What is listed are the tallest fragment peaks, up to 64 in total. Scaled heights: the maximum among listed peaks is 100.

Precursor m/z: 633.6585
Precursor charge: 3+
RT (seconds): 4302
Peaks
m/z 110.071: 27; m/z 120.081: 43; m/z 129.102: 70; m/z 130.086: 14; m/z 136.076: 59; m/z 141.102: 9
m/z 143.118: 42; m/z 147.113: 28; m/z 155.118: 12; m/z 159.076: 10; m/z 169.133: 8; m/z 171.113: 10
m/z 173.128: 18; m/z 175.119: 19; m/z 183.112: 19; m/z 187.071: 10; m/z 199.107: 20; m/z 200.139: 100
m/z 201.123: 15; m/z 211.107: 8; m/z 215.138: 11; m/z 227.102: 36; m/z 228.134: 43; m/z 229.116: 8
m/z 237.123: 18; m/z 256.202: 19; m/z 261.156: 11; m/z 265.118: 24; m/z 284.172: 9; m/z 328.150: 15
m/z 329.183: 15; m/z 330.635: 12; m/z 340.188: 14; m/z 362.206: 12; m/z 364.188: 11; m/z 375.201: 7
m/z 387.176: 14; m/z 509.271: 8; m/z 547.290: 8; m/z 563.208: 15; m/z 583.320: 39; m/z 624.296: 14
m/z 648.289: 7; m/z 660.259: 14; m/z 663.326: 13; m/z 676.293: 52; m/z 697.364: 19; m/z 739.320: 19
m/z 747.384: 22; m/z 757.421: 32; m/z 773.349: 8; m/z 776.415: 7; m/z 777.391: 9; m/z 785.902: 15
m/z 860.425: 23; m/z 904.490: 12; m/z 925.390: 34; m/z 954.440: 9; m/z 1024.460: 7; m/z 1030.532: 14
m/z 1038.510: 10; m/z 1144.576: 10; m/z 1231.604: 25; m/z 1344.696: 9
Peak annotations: 147.113: y1 +K; 284.172: y2 +H; 583.320: y5 +PTT; 697.364: y6 +N; 860.425: y7 +Y; 1030.532: y9 +GL; 1144.576: y10 +N; 1231.604: y11 +S; 1344.696: y12 +I; 785.902: y14^2 +PE; 228.134: b2 +NI; 329.183: b3 +T; 129.102: y1-H2O; 130.086: y1-NH3; 777.391: y14-NH3^2; 211.107: b2-NH3; 200.139: a2; 328.150: internal TPE; 340.188: internal PEI; 110.071: imm H; 136.076: imm Y
Rank 1: NITPEISNGLYNPTTHK
Match confidence: 99%
Could also be: none in contention
Molecular formula: C83H131N23O28
Theoretical neutral mass: 1897.9534 Da
Precursor error: +0.1 ppm
Matched intensity: 44%
Cleavages seen: 11 of 16
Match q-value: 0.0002
Protein's organism: Tenebrio molitor
Measured neutral mass: 1897.954 Da
Residues the ladder does not order: N1-I2, P4-E5, G9-L10, P13-T15

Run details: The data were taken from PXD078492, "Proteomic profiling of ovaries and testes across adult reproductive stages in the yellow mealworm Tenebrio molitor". Sample organism: Tenebrio molitor. Proteolytic enzyme: trypsin. MS2 spectra: HCD, acquired on Q Exactive HF.